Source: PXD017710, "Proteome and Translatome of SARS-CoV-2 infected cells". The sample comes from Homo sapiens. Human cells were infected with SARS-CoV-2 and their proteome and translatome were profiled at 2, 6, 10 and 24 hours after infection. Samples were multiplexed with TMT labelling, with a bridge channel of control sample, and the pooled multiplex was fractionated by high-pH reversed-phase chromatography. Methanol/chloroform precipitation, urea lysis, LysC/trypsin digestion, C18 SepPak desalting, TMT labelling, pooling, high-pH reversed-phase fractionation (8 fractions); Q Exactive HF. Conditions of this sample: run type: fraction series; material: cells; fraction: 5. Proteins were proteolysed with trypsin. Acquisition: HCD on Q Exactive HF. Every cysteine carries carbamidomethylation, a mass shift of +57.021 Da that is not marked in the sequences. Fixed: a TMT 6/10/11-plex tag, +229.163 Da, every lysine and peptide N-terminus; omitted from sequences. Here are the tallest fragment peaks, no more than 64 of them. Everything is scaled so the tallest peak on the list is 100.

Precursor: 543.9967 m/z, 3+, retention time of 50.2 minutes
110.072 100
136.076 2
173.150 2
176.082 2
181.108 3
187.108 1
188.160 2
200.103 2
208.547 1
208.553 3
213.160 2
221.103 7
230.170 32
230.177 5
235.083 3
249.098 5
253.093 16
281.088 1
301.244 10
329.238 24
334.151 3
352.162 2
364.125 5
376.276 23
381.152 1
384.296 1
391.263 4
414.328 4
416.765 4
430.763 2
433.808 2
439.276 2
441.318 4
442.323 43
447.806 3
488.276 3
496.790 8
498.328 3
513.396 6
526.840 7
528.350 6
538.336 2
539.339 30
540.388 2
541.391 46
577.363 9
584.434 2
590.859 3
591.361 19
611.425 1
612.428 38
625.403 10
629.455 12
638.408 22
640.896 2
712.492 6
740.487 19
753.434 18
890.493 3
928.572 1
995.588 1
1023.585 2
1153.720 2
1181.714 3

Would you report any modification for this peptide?
No modification to report.

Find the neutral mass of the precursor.
In daltons, 1628.968, from (m/z − 1.00728) × 3.

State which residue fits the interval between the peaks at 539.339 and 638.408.
gap=99.069; residue=valine (V); residue mass=99.068

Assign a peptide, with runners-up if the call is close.
VLVAQHDVYK [confident]

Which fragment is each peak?
H immonium 110.072 | Y immonium 136.076 | int. AQ 200.103 | int. LV 213.160 | tag ion 230.170 | int. HD 253.093 | a1 301.244 | b1 329.238 | int. HDV 352.162 | y1 376.276 | int. QHD 381.152 | a2 414.328 | b6-NH3(2+) 430.763 | b6(2+) 439.276 | b2 442.323 | b7-NH3(2+) 488.276 | b7(2+) 496.790 | a3 513.396 | y2 539.339 | b3 541.391 | a4 584.434 | b4 612.428 | y3 638.408 | a5 712.492 | b5 740.487 | y4 753.434 | y5 890.493

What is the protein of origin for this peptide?
Electron transfer flavoprotein subunit alpha, mitochondrial (ETFA, P13804), residues 76 to 85.